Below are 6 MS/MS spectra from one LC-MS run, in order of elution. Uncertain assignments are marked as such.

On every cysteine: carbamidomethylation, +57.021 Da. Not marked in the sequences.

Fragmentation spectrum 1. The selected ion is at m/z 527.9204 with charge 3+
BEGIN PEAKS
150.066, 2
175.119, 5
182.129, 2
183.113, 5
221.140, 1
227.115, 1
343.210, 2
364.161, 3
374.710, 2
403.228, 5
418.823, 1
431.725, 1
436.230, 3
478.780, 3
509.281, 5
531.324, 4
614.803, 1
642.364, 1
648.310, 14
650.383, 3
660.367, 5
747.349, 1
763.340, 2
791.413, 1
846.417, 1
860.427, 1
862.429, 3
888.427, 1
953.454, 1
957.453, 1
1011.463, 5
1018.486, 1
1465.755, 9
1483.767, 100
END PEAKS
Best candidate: SRVPS(ph)PSMEKLDR (75%) / SRVPSPS(ph)MEKLDR (25%)
From protein: E3 ubiquitin-protein ligase TRIM36-like isoform X1 (LOC113106909, A0A6P6PVB9)
Measured neutral mass: 1580.739 Da
Peak identities under the best match:
  175.12 y1
  403.23 y3
  531.32 y4
  660.37 y5
  791.41 y6
  343.21 b3
  642.36 y5-H2O
  860.43 y7-H2O
  227.12 b2-NH3
  509.28 b5-H3PO4
  953.45 b9-H3PO4

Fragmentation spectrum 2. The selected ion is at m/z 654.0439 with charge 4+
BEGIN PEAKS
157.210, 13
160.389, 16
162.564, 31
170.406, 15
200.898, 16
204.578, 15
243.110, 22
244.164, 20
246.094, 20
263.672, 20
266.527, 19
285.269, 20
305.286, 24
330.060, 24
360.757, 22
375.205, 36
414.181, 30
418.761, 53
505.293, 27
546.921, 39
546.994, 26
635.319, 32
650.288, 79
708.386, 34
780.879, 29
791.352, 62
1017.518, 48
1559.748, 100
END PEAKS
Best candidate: NQYGSSHS(ph)LPDVQDHHIKDMPK (15%) / NQYGSS(ph)HSLPDVQDHHIKDMPK (15%) / NQYGS(ph)SHSLPDVQDHHIKDMPK (15%) / NQY(ph)GSSHSLPDVQDHHIKDMPK (15%) / other (40%)
Measured neutral mass: 2612.146 Da
Peak identities under the best match:
  244.16 y2
  375.21 y3
  1559.75 y13
  243.11 b2

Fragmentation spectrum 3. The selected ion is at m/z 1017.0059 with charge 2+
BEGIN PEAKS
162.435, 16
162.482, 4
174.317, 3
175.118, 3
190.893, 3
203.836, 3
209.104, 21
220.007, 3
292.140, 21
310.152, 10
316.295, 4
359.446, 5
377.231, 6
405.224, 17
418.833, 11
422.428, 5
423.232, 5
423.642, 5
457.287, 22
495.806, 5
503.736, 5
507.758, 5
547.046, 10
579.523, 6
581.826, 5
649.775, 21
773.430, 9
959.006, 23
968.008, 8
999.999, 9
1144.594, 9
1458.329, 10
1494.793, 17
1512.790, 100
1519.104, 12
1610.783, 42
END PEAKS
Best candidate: AHTLPATVSLTTESS(ph)PGKR (60%) / AHTLPATVSLTTES(ph)SPGKR (5%) / AHTLPATVS(ph)LTTESSPGKR (5%) / AHTLPATVSLTT(ph)ESSPGKR (5%) / other (25%)
Measured neutral mass: 2031.997 Da
Peak identities under the best match:
  175.12 y1
  457.29 y4
  1610.78 y15
  209.10 b2
  310.15 b3
  423.23 b4
  1144.59 y11-H3PO4
  1512.79 y15-H3PO4
  292.14 b3-H2O
  405.22 b4-H2O
  773.43 b8-H2O
  968.01 precursor-H3PO4++

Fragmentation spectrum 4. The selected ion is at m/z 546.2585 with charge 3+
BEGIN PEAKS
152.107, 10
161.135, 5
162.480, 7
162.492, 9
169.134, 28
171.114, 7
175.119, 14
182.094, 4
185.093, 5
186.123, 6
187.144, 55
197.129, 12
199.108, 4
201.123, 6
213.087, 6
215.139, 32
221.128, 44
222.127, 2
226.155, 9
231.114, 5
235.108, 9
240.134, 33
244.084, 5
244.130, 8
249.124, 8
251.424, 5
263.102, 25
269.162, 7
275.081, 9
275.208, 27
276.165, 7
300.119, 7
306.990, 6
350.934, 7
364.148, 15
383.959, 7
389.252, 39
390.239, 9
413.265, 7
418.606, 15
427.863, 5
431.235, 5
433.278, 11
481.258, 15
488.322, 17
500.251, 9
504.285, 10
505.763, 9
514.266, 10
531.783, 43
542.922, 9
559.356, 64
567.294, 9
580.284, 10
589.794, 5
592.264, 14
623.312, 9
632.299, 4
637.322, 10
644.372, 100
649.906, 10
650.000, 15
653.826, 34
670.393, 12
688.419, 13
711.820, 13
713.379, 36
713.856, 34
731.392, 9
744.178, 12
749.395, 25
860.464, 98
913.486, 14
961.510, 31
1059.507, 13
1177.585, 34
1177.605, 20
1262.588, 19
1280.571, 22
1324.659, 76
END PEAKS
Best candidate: LTFDTTFS(ph)PNTGKK (90%) / LTFDTT(ph)FSPNTGKK (10%)
Backbone bonds with an ion: 4 of 13
Measured neutral mass: 1635.754 Da
Peak identities under the best match:
  275.21 y2
  433.28 y4
  644.37 y6
  711.82 y12++
  215.14 b2
  860.46 y8-H3PO4
  961.51 y9-H3PO4
  481.26 y9-H3PO4++
  531.78 y10-H3PO4++
  1177.59 y11-H3PO4
  1324.66 y12-H3PO4
  197.13 b2-H2O
  187.14 a2
  364.15 int TFD

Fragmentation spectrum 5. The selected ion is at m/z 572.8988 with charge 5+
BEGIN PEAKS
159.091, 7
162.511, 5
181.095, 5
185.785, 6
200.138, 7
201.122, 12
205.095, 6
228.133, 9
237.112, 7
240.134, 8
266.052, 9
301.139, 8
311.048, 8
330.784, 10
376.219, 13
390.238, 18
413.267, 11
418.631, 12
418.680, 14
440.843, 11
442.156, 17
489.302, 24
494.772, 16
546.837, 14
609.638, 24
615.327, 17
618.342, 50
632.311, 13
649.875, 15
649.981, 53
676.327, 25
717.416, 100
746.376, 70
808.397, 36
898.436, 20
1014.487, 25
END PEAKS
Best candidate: QVHIHPLYVEGKPDNDMAVVELTQK (90%)
Backbone bonds with an ion: 7 of 24
From protein: Venom prothrombin activator porpharin-D-like (LOC113046773, A0A6P6JV63)
Measured neutral mass: 2859.458 Da
Peak identities:
  376.22 y3
  489.30 y4
  618.34 y5
  717.42 y6
  228.13 b2
  615.33 b5
  494.77 b8++
  1014.49 b18-NH3++
  200.14 a2
  442.16 int PDND

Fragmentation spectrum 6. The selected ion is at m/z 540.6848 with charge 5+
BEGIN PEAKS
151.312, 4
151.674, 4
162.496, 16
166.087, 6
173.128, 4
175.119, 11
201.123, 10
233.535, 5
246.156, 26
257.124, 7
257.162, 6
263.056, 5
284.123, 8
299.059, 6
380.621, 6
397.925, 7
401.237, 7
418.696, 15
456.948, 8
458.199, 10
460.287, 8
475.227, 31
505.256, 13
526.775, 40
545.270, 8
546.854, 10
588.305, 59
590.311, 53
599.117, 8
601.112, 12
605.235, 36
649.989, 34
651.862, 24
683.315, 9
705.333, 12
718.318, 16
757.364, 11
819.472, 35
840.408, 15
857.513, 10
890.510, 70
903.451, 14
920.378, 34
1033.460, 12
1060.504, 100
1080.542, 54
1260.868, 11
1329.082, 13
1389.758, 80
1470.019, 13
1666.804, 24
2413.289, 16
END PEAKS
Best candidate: TKEQASHLGGAVMSGAGNIAAATGLMKK (90%)
Backbone bonds with an ion: 7 of 27
From protein: Beta-synuclein (LOC113057614, A0A6P6L8J5)
Measured neutral mass: 2698.388 Da
Peak identities:
  819.47 y8
  890.51 y9
  651.86 y14++
  1389.76 y15
  505.26 b10++
  1080.54 b11
  590.31 b12++
  401.24 y8-H2O++

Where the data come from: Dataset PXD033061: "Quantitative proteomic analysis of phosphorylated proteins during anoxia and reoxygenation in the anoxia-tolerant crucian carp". Sample source (organism): Carassius carassius. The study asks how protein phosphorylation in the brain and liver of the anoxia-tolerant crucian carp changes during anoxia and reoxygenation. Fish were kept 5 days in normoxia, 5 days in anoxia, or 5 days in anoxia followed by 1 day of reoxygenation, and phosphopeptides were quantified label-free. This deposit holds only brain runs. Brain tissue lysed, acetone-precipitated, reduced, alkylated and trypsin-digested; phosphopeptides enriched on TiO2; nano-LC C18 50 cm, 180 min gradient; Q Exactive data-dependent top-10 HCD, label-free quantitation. The sample: material: brain; extract: phosphopeptides (TiO2 enrichment). Protein cleavage by trypsin. Mass spectrometer: Q Exactive.